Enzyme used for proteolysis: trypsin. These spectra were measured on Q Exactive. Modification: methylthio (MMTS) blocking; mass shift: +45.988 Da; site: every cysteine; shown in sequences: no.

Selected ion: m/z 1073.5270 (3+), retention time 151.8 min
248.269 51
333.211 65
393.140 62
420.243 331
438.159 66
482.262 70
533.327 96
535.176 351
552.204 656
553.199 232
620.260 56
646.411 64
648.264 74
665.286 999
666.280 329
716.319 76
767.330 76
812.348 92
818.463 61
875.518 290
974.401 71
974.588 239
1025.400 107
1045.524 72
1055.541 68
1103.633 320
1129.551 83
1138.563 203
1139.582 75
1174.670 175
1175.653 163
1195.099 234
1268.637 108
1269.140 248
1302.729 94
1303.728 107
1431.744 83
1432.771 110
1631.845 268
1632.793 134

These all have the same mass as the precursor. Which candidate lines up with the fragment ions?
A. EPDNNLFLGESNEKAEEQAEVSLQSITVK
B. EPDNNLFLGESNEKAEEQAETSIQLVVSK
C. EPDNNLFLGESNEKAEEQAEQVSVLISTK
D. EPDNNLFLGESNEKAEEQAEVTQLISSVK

It is D, EPDNNLFLGESNEKAEEQAEVTQLISSVK. Counting the matched b and y ions gives 11 for A, 11 for B, 10 for C and 15 for D.

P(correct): 0.99
Ion assignments:
| m/z | ion |
|---|---|
| 333.211 | y3 |
| 420.243 | y4 |
| 438.159 | b4-H2O |
| 533.327 | y5 |
| 552.204 | b5-H2O |
| 553.199 | b5-NH3 |
| 646.411 | y6 |
| 665.286 | b6-H2O |
| 666.280 | b6-NH3 |
| 812.348 | b7-H2O |
| 875.518 | y8 |
| 974.588 | y9 |
| 1045.524 | y19^2+ |
| 1103.633 | y10 |
| 1129.551 | y21-H2O^2+ |
| 1138.563 | y21^2+ |
| 1174.670 | y11 |
| 1195.099 | y22^2+ |
| 1268.637 | y23^2+ |
| 1269.140 | y23^2+ iso1 |
| 1302.729 | y12 |
| 1303.728 | y12 iso1 |
| 1431.744 | y13 |
| 1631.845 | y15 |